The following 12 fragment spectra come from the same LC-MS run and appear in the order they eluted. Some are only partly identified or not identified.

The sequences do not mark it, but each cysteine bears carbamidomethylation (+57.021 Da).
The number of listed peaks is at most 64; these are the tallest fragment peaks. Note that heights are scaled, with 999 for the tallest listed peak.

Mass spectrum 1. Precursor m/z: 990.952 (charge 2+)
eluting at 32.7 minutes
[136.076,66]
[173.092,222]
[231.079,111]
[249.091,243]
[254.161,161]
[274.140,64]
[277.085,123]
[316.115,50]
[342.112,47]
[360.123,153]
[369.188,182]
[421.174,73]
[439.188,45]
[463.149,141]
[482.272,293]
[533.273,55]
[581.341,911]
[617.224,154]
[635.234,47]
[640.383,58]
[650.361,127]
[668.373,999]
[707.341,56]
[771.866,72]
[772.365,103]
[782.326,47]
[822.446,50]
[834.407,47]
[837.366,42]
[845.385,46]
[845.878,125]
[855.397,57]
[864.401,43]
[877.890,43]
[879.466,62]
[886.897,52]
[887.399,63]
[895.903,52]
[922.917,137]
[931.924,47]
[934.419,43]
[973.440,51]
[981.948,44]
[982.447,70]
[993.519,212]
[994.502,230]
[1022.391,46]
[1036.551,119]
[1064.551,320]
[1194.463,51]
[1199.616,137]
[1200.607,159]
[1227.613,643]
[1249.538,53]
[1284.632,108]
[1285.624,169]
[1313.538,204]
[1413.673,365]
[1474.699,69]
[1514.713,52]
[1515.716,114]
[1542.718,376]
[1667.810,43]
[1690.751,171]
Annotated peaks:
- 439.188: y4
- 1313.538: y13
- 254.161: b2 +RP
- 369.188: b3 +D
- 482.272: b4 +I
- 581.341: b5 +V
- 668.373: b6 +S
- 822.446: b8 +PG
- 879.466: b9 +G
- 993.519: b10 +N
- 1064.551: b11 +A
- 1227.613: b12 +Y
- 1284.632: b13 +G
- 1413.673: b14 +E
- 707.341: b14++
- 1542.718: b15 +E
- 771.866: b15++
- 845.385: b16++ +M[Oxidation]
- 895.903: b17++ +T
- 173.092: y2-H2O
- 274.140: y3-H2O
- 421.174: y4-H2O
- 1249.538: y13-CH4SO
- 650.361: b6-H2O
- 886.897: b17-H2O++
- 887.399: b17-NH3++
- 922.917: b18-NH3++
- 1036.551: a11
- 1199.616: a12
- 981.948: p-H2O++
- 982.447: p-NH3++
- 231.079: M[Oxidation]T-H2O internal
- 249.091: M[Oxidation]T internal
- 277.085: EM[Oxidation] internal
- 316.115: GEE internal
- 463.149: GEEM[Oxidation] internal
- 136.076: immonium Y
- 772.365: b15++ isotope
Plausible peptides:
* RPDIVSPGGNAYGEEM[Oxidation]TAT, 99%
Measured neutral mass: 1979.889 Da

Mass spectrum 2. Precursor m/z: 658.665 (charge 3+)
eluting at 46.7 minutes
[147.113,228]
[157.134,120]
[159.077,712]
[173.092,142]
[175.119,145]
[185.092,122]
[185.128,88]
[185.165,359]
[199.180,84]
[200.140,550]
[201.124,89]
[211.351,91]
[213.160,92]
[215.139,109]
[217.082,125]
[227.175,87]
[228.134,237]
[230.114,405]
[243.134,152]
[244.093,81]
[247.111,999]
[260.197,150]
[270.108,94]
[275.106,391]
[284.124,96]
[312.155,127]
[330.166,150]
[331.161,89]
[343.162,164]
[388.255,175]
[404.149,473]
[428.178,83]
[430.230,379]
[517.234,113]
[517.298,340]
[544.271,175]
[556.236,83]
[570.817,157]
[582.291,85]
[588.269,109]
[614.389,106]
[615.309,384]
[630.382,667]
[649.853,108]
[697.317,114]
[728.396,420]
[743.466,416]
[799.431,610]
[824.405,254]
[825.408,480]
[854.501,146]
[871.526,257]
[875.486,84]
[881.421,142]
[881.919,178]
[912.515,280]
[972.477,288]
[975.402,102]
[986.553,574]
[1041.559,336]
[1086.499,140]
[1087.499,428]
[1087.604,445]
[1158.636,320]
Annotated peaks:
- 147.113: y1 +K
- 582.291: y5
- 697.317: y6 +N[Deamidated]
- 881.421: y16++
- 213.160: b2 +IV
- 728.396: b7
- 799.431: b8 +A
- 912.515: b9 +I
- 185.165: a2
- 881.919: y16++ isotope
Plausible peptides:
* IVDSLEAAIDHIN[Deamidated]QYGSK, 30%
Measured neutral mass: 1972.973 Da

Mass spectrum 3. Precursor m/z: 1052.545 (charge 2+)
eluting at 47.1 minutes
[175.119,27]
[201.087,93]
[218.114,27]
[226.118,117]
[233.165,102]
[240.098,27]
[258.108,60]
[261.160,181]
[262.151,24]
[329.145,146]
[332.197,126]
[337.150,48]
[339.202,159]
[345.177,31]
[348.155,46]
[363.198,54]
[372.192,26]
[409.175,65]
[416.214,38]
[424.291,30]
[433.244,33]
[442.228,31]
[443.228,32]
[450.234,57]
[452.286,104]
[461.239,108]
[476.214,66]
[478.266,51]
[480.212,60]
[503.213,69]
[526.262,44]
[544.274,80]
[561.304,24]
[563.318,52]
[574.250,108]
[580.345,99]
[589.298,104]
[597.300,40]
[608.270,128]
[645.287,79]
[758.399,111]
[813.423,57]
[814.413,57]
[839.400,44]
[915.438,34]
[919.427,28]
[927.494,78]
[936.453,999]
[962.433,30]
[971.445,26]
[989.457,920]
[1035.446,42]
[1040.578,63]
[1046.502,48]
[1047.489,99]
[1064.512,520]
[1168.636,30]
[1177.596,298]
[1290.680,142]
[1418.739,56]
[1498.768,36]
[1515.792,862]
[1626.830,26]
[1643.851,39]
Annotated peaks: none made
Plausible peptides: unassigned
Measured neutral mass: 2103.075 Da

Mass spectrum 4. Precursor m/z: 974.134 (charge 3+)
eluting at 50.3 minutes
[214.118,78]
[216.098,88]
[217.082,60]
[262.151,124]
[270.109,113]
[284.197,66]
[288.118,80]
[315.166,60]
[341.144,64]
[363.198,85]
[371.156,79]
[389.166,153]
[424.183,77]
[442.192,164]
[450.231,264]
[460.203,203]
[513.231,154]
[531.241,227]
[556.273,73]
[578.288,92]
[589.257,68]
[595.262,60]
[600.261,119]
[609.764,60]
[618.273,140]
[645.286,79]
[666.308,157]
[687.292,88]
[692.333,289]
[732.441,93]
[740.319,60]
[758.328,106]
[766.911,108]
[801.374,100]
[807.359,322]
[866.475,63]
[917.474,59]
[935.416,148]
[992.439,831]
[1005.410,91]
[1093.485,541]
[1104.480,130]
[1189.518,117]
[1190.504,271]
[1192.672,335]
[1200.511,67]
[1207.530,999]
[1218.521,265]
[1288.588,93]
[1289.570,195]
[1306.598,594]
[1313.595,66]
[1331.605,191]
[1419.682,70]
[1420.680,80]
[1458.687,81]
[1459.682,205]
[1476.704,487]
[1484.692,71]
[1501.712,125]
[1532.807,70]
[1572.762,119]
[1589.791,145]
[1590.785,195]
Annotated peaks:
- 262.151: y2 +SR
- 363.198: y3 +T
- 450.231: y4 +S
- 578.288: y5 +Q
- 692.333: y6 +N
- 807.359: y7 +D
- 935.416: y8 +Q
- 992.439: y9 +G
- 1093.485: y10 +T
- 1207.530: y11 +N
- 1306.598: y12 +V
- 1419.682: y13 +I
- 1476.704: y14 +G
- 1589.791: y15 +L
- 288.118: b3 +ATD
- 389.166: b4 +T
- 460.203: b5 +A
- 531.241: b6 +A
- 618.273: b7 +S
- 1005.410: b11
- 1104.480: b12 +V
- 1218.521: b13 +N
- 1331.605: b14 +I
- 1501.712: b16 +LG
- 1189.518: y11-H2O
- 1190.504: y11-NH3
- 595.262: y11-H2O++
- 1288.588: y12-H2O
- 1289.570: y12-NH3
- 645.286: y12-NH3++
- 1458.687: y14-H2O
- 1459.682: y14-NH3
- 1572.762: y15-NH3
- 270.109: b3-H2O
- 371.156: b4-H2O
- 442.192: b5-H2O
- 513.231: b6-H2O
- 600.261: b7-H2O
- 687.292: b8-H2O
- 758.328: b9-H2O
- 1200.511: b13-H2O
- 1313.595: b14-H2O
- 1484.692: b16-NH3
- 214.118: VN internal
- 216.098: NT internal
- 217.082: TD internal
- 284.197: ILG internal
- 315.166: VNT internal
- 1420.680: y13 isotope
- 1590.785: y15 isotope
Plausible peptides:
* ATDTAASSANN[Deamidated]VNILGIVNTGQDNQSTSR, 50%
* ATDTAASSAN[Deamidated]NVNILGIVNTGQDNQSTSR, 45%
Measured neutral mass: 2919.380 Da

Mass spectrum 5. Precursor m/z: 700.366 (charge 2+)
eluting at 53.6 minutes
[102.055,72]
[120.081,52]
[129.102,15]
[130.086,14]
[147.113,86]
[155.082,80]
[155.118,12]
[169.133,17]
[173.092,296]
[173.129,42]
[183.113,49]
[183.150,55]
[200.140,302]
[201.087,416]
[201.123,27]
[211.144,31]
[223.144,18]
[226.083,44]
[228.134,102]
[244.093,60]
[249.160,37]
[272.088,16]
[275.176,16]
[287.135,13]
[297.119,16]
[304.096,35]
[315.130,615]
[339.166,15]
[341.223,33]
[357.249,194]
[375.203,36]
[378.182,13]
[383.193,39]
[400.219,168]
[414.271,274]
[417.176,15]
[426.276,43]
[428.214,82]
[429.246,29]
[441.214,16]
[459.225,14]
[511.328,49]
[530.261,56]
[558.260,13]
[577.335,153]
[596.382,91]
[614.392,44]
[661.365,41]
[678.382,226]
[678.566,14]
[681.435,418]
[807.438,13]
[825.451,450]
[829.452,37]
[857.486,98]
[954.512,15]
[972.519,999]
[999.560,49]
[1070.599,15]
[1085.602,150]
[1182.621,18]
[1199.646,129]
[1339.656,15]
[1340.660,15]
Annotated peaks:
- 147.113: y1 +K
- 357.249: y3 +PI
- 414.271: y4 +G
- 577.335: y5 +Y
- 678.382: y6 +T
- 825.451: y7 +F
- 972.519: y8 +F
- 1085.602: y9 +I
- 1199.646: y10 +N
- 201.087: b2 +AE
- 315.130: b3 +N
- 428.214: b4 +I
- 129.102: y1-H2O
- 130.086: y1-NH3
- 807.438: y7-H2O
- 954.512: y8-H2O
- 1182.621: y10-NH3
- 297.119: b3-H2O
- 558.260: b5-NH3
- 173.092: a2
- 287.135: a3
- 400.219: a4
- 155.082: GP internal
- 183.150: PI-CO internal
- 200.140: NI-CO internal
- 211.144: PI internal
- 226.083: EN-H2O internal
- 228.134: NI internal
- 244.093: EN internal
- 375.203: NIF internal
- 102.055: immonium E
- 120.081: immonium F
Plausible peptides:
* AENIFFTYGPIK, 99%
Measured neutral mass: 1398.717 Da

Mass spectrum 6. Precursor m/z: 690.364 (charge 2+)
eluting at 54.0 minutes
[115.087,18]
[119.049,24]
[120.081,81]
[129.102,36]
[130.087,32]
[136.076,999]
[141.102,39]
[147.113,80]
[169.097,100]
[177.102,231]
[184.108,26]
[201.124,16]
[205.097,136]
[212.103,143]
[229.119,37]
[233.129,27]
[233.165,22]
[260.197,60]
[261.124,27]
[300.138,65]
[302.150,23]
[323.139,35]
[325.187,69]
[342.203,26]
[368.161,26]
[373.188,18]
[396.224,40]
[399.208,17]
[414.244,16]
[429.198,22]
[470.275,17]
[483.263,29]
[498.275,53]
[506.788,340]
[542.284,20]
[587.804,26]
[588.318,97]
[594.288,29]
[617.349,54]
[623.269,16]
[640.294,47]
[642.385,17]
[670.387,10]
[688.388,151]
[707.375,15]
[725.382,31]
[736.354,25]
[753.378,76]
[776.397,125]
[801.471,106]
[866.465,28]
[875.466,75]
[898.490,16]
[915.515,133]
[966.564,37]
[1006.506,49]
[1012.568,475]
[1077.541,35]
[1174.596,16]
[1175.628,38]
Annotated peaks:
- 147.113: y1 +K
- 260.197: y2 +I
- 617.349: y5 +S[Formyl]EI
- 688.388: y6 +A
- 801.471: y7 +L
- 915.515: y8 +N
- 1012.568: y9 +P
- 506.788: y9++
- 1175.628: y10 +Y
- 588.318: y10++
- 205.097: b2 +GF
- 368.161: b3 +Y
- 129.102: y1-H2O
- 130.087: y1-NH3
- 898.490: y8-NH3
- 498.275: y9-NH3++
- 177.102: a2
- 184.108: PN-CO internal
- 212.103: PN internal
- 233.129: YP-CO internal
- 261.124: YP internal
- 325.187: PNL internal
- 396.224: PNLA internal
- 429.198: LAS[Formyl]E internal
- 640.294: PNLAS[Formyl]E internal
- 120.081: immonium F
- 136.076: immonium Y
Plausible peptides:
* GFYPNLAS[Formyl]EIIK, 85%
Measured neutral mass: 1378.713 Da

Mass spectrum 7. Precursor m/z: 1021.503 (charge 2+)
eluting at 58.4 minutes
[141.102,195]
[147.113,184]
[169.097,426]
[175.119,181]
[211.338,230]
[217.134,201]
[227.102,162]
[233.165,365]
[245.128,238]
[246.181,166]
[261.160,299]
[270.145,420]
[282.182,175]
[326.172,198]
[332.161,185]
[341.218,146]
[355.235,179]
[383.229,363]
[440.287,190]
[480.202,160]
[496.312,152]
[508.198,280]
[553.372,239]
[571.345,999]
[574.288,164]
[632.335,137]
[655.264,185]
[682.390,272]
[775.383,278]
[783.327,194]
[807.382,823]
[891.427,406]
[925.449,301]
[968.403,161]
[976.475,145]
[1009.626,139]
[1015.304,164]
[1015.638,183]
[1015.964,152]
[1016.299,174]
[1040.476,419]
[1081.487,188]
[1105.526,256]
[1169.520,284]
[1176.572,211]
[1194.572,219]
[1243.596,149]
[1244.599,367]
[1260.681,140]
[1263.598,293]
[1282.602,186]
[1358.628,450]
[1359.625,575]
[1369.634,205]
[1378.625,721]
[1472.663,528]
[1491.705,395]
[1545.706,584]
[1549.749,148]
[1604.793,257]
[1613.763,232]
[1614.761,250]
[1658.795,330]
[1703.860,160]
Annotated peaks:
- 147.113: y1 +K
- 925.449: y8
- 1040.476: y9 +N[Deamidated]
- 1169.520: y10 +E
- 1282.602: y11 +L
- 1369.634: y12 +S
- 1613.763: y14 +PF
- 807.382: y14++
- 891.427: y16++ +PA
- 261.160: b2 +FI
- 976.475: y9-CH4SO
- 1105.526: y10-CH4SO
- 1549.749: y14-CH4SO
- 775.383: y14-CH4SO++
- 233.165: a2
- 282.182: IPA internal
- 332.161: PFS internal
- 574.288: PFSLE internal
- 1614.761: y14 isotope
Plausible peptides:
* FIPAPFSLEN[Deamidated]GMM[Oxidation]TQTLK, 50%
* FIPAPFSLEN[Deamidated]GM[Oxidation]MTQTLK, 40%
Measured neutral mass: 2040.991 Da

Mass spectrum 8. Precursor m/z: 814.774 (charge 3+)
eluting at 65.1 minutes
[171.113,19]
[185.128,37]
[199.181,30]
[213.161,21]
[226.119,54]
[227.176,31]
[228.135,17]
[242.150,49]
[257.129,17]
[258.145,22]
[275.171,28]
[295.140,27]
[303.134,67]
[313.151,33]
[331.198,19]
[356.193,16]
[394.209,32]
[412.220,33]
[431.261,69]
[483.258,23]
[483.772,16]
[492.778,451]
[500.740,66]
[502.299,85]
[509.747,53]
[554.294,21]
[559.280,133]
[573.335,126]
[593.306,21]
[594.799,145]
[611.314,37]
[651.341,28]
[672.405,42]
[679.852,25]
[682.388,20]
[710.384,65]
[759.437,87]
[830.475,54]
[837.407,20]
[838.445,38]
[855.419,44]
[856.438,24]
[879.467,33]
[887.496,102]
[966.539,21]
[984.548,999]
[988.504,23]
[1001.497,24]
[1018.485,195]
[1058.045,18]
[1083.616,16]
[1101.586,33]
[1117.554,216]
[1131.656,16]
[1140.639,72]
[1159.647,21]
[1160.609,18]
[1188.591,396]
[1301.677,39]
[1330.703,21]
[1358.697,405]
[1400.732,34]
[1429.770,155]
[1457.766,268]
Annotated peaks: none made
Plausible peptides: unknown
Measured neutral mass: 2441.300 Da

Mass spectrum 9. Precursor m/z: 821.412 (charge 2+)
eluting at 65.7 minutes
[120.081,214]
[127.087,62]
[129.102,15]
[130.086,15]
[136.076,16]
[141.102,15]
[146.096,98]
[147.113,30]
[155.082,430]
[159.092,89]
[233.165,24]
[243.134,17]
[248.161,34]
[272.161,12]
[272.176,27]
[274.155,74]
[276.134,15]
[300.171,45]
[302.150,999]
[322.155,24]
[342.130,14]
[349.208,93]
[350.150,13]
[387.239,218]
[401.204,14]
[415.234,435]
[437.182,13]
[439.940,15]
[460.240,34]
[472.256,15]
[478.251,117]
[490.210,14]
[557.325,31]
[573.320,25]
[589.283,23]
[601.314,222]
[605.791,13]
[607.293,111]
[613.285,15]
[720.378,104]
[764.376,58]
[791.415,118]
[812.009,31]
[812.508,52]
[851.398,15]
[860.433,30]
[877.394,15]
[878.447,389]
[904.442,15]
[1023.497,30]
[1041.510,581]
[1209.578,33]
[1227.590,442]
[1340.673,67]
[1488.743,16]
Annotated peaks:
- 147.113: y1 +K
- 248.161: y2 +T
- 349.208: y3 +T
- 478.251: y4 +E
- 607.293: y5 +E
- 720.378: y6 +L
- 791.415: y7 +A
- 878.447: y8 +S
- 1041.510: y9 +Y
- 1227.590: y10 +W
- 1340.673: y11 +L
- 155.082: b2 +[Delta:H(2)C(2)]-AG
- 302.150: b3 +F
- 415.234: b4 +L
- 601.314: b5 +W
- 764.376: b6 +Y
- 129.102: y1-H2O
- 130.086: y1-NH3
- 460.240: y4-H2O
- 589.283: y5-H2O
- 860.433: y8-H2O
- 1023.497: y9-H2O
- 1209.578: y10-H2O
- 605.791: y10-NH3++
- 904.442: b8-H2O
- 127.087: a2
- 274.155: a3
- 387.239: a4
- 573.320: a5
- 243.134: LE internal
- 272.161: SAL internal
- 272.176: LW-CO internal
- 300.171: LW internal
- 322.155: WY-CO internal
- 350.150: WY internal
- 401.204: SALE internal
- 437.182: WYS internal
- 120.081: immonium F
- 136.076: immonium Y
- 159.092: immonium W
Plausible peptides:
* [Delta:H(2)C(2)]-AGFLWYSALEETTK, 90%
Measured neutral mass: 1640.809 Da

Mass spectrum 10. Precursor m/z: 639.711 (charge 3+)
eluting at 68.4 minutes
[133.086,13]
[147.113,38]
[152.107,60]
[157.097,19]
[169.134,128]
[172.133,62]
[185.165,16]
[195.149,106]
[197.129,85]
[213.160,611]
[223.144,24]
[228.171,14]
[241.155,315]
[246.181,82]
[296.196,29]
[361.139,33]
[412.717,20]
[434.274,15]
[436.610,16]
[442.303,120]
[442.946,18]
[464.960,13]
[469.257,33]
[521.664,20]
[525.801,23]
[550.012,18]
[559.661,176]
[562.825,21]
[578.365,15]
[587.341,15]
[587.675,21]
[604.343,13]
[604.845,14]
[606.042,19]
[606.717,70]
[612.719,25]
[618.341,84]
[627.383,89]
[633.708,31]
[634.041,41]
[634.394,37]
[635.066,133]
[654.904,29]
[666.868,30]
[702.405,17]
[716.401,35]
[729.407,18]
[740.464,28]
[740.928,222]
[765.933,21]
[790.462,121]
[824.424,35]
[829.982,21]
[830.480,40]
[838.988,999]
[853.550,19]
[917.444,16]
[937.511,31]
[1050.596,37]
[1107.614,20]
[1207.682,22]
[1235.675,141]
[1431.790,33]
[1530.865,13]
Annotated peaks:
- 147.113: y1 +K
- 246.181: y2 +V
- 442.303: y4 +PV
- 627.383: y6 +GQ
- 740.464: y7 +L
- 853.550: y8 +L
- 654.904: y12++
- 740.928: y14++ +GD
- 790.462: y15++ +V
- 838.988: y16++ +P
- 559.661: y16+++
- 241.155: b2 +[Delta:H(2)C(2)]-LT
- 228.171: y2-H2O
- 829.982: y16-H2O++
- 830.480: y16-NH3++
- 223.144: b2-H2O
- 729.407: b14-H2O++
- 213.160: a2
- 633.708: p-H2O+++
- 634.041: p-NH3+++
- 157.097: VG internal
- 169.134: PV-CO internal
- 197.129: PV internal
- 296.196: PVV internal
Plausible peptides:
* [Delta:H(2)C(2)]-LTPVGDRLGELLGQPVVK, 80%
Measured neutral mass: 1916.111 Da

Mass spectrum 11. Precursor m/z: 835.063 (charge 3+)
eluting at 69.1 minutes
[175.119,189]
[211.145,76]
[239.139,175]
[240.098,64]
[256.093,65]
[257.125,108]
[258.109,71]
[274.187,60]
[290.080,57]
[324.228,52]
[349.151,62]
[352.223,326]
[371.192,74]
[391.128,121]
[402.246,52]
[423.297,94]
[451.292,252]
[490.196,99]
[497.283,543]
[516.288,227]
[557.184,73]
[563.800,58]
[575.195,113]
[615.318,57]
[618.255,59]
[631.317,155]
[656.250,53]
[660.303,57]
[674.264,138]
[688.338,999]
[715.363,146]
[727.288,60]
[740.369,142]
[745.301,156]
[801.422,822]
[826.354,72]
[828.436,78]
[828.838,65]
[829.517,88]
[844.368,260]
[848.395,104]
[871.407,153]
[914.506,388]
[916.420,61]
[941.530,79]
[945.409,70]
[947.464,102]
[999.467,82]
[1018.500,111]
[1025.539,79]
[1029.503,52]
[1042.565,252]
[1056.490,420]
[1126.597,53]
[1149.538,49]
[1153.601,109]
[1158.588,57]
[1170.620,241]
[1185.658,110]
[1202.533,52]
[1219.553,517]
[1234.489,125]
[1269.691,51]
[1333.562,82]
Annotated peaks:
- 175.119: y1 +R
- 274.187: y2 +V
- 402.246: y3 +Q
- 516.288: y4 +N
- 631.317: y5 +D
- 688.338: y6 +G
- 801.422: y7 +L
- 914.506: y8 +L
- 1042.565: y9 +Q
- 1170.620: y10 +Q
- 1269.691: y11 +V
- 575.195: b6
- 674.264: b7 +V
- 745.301: b8 +A
- 844.368: b9 +V
- 945.409: b10 +T
- 1234.489: b12 +CE
- 1333.562: b13 +V
- 1025.539: y9-NH3
- 1153.601: y10-NH3
- 256.093: b3-H2O
- 557.184: b6-H2O
- 656.250: b7-H2O
- 727.288: b8-H2O
- 826.354: b9-H2O
- 257.125: QQ internal
- 290.080: CE internal
- 391.128: TCE internal
- 490.196: VTCE internal
Plausible peptides:
* N[Deamidated]SAGN[Deamidated]EVAVTCEVQQLLGDNQVR, 98%
Measured neutral mass: 2502.167 Da

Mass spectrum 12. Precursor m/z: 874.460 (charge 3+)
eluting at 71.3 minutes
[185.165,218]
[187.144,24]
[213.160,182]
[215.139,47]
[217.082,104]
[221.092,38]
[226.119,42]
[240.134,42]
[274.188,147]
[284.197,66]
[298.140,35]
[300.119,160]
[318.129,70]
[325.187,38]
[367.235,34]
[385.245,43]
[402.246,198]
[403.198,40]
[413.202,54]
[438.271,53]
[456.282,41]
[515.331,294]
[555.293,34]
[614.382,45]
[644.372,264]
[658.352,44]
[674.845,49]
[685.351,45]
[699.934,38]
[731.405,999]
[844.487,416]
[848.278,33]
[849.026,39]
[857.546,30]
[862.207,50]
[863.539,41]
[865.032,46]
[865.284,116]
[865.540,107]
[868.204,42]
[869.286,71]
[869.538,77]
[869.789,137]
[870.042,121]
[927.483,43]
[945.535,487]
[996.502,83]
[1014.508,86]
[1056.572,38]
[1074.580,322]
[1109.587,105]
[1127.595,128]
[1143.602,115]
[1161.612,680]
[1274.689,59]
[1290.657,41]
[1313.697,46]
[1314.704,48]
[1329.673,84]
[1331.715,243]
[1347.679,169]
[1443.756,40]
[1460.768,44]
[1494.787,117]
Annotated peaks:
- 274.188: y2 +VR
- 402.246: y3 +Q
- 515.331: y4 +L
- 644.372: y5 +E
- 731.405: y6 +S
- 844.487: y7 +L
- 945.535: y8 +T
- 1074.580: y9 +E
- 1161.612: y10 +S
- 1274.689: y11 +I
- 1331.715: y12 +G
- 1494.787: y13 +Y
- 213.160: b2 +LV
- 284.197: b3 +A
- 385.245: b4 +T
- 456.282: b5 +A
- 685.351: b7 +NN[Deamidated]
- 927.483: b9 +LE
- 1014.508: b10 +S
- 1127.595: b11 +L
- 1290.657: b12 +Y
- 1347.679: b13 +G
- 1460.768: b14 +I
- 1056.572: y9-H2O
- 1143.602: y10-H2O
- 1313.697: y12-H2O
- 367.235: b4-H2O
- 438.271: b5-H2O
- 996.502: b10-H2O
- 1109.587: b11-H2O
- 1329.673: b13-H2O
- 185.165: a2
- 187.144: TL-CO internal
- 215.139: TL internal
- 217.082: ES internal
- 221.092: YG internal
- 300.119: SET-H2O internal
- 318.129: SET internal
- 1314.704: y12-H2O isotope
Plausible peptides:
* LVATANN[Deamidated]LESLYGISETLSELQVR, 60%
* LVATAN[Deamidated]NLESLYGISETLSELQVR, 35%
Measured neutral mass: 2620.358 Da

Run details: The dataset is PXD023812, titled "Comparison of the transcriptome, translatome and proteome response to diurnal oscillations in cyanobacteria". Taxonomy: Synechocystis sp. PCC 6803 substr. GT-I. Conditions of this sample: strain: PCC 6803 substrain GT-I; material: cells; medium: BG-11; setting: turbidostat photobioreactor, artificial day-night light regime, 7% CO2. Proteolysis was carried out with trypsin. The measurements used Q Exactive HF as the mass spectrometer and HCD for fragmentation.